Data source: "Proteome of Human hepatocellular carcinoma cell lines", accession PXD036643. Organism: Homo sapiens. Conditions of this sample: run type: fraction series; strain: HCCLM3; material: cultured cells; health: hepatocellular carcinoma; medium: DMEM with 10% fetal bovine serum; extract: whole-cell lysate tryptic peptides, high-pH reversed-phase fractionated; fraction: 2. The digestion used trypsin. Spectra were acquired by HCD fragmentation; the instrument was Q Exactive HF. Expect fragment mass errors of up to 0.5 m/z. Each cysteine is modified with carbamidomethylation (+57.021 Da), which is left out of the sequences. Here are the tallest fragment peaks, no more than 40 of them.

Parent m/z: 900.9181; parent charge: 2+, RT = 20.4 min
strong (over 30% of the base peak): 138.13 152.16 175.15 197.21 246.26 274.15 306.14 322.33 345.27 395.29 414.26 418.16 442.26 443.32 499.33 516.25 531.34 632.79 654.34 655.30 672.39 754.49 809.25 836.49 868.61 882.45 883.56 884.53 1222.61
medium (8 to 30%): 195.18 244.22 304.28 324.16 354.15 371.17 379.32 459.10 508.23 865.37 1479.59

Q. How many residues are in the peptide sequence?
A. The peptide is 17 residues long.

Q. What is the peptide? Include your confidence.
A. {"ALHGEATNSMASDNQVR": "99%"}

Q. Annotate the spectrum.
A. y1 175.15, y2 274.15, y4 516.25, y11 1222.61, y14 1479.59, y15++ 809.25, y16++ 865.37, b3 322.33, b4 379.32, b5 508.23, b3-H2O 304.28

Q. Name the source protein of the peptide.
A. Isoform 3 of Double-stranded RNA-specific adenosine deaminase (ADAR, P55265-3), residues 679 to 695.

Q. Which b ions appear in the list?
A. b3, b4 and b5.

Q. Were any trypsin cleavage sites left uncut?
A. None were missed.